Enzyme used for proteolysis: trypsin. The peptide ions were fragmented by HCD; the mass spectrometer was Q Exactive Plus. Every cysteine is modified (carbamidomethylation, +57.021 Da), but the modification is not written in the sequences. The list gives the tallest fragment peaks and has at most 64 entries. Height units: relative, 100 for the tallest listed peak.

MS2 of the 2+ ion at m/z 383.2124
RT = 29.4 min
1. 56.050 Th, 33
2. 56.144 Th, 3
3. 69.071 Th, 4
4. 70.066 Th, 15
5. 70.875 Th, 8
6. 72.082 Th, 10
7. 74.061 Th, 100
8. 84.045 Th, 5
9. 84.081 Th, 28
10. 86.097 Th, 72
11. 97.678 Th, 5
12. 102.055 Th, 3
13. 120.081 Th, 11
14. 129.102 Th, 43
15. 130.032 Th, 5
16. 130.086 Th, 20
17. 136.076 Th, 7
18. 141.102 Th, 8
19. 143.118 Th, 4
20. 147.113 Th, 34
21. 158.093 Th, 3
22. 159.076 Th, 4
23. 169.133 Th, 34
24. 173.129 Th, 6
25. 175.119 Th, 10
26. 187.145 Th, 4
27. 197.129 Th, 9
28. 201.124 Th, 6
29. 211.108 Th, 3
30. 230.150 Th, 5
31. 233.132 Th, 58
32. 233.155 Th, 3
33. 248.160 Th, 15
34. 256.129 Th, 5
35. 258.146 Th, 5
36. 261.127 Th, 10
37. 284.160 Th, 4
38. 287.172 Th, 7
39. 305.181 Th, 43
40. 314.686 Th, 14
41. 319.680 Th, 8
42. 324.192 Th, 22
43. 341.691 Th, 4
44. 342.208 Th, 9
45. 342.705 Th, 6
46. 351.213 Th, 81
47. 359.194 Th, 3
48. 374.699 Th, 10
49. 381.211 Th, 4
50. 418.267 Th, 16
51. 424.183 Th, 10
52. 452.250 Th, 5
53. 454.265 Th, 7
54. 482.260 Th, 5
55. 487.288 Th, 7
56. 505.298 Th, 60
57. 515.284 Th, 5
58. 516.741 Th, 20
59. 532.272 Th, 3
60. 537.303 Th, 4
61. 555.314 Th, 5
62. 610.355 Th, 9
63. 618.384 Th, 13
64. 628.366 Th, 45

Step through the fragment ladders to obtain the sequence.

Precursor neutral mass is 764.410 Da (m/z 383.2124, charge state 2+).

With water plus a proton (19.018) as the starting point, the y ladder from the C-terminus reads:
y1 147.113: +128.095 = K
y2 248.160: +101.047 = T
y3 305.181: +57.021 = G
y4 418.267: +113.086 = L/I
y5 505.298: +87.031 = S
y6 618.384: +113.086 = L/I
From the final y ion to the full peptide (MH+): 147.03 = M(+15.99)

The spectrum is assigned to M(+15.99)LSLGTK, calculated mass 764.410 Da. These steps cannot tell L from I.

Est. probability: 99%
Peak annotations: 74.061 -> Imm-T | 84.081 -> Imm-K-NH3 | 86.097 -> Imm-L/I | 129.102 -> y1-H2O+ | 130.086 -> y1-NH3+ | 147.113 -> y1+ | 197.129 -> b2-CH4SO+ | 201.124 -> y4-NH3++ | 230.150 -> y2-H2O+ | 233.132 -> a2+ | 248.160 -> y2+ | 258.146 -> int. SLG | 261.127 -> b2+ | 284.160 -> b3-CH4SO+ | 287.172 -> y3-H2O+ | 305.181 -> y3+ | 351.213 -> parent-CH4SO++ | 359.194 -> int. SLGT | 374.699 -> parent-NH3++ | 418.267 -> y4+ | 454.265 -> b5-CH4SO+ | 487.288 -> y5-H2O+ | 505.298 -> y5+ | 555.314 -> b6-CH4SO+ | 618.384 -> y6+